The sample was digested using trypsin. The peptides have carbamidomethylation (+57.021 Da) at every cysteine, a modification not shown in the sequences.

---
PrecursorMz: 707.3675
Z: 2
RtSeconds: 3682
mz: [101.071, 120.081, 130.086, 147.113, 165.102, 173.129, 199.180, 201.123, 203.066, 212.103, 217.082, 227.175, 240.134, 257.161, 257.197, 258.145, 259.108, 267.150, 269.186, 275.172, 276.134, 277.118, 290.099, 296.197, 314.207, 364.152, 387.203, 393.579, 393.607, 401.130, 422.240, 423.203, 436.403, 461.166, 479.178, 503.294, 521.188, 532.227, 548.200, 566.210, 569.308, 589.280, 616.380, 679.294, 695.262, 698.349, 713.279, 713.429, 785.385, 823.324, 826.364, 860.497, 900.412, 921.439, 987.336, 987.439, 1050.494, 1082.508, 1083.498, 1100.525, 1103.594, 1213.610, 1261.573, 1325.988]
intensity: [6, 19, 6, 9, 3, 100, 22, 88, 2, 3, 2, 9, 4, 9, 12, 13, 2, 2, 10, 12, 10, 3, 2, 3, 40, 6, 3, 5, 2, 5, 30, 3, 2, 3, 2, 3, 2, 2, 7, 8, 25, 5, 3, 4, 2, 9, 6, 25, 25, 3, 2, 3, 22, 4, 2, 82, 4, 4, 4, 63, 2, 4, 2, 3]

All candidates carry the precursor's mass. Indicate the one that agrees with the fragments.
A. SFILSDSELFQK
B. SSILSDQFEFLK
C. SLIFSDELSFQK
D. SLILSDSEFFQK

D
Series b and y, matched ions: 3 for A, 1 for B, 7 for C and 12 for D.

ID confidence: 99%
Annotation: Imm-Q (101.071) | Imm-F (120.081) | y1-NH3 (130.086) | y1 (147.113) | a2 (173.129) | internal-LI-CO (199.180) | b2 (201.123) | internal-SD (203.066) | internal-SE (217.082) | internal-LI (227.175) | y2-H2O (257.161) | y2-NH3 (258.145) | internal-EF-H2O (259.108) | y2 (275.172) | internal-FQ (276.134) | internal-EF (277.118) | internal-SDS (290.099) | b3-H2O (296.197) | b3 (314.207) | internal-SEF (364.152) | y3 (422.240) | internal-FFQ (423.203) | internal-DSEF (479.178) | y4 (569.308) | y5 (698.349) | y6 (785.385) | y7 (900.412) | y8 (987.439) | y9-H2O (1082.508) | y9-NH3 (1083.498) | y9 (1100.525) | y10 (1213.610)
Probably co-isolated: KGYPFNVDEPNFPLTNLR [z=3] - y4 (503.294) | y5 (616.380) | y6 (713.429) | y7 (860.497) | b9 (1050.494)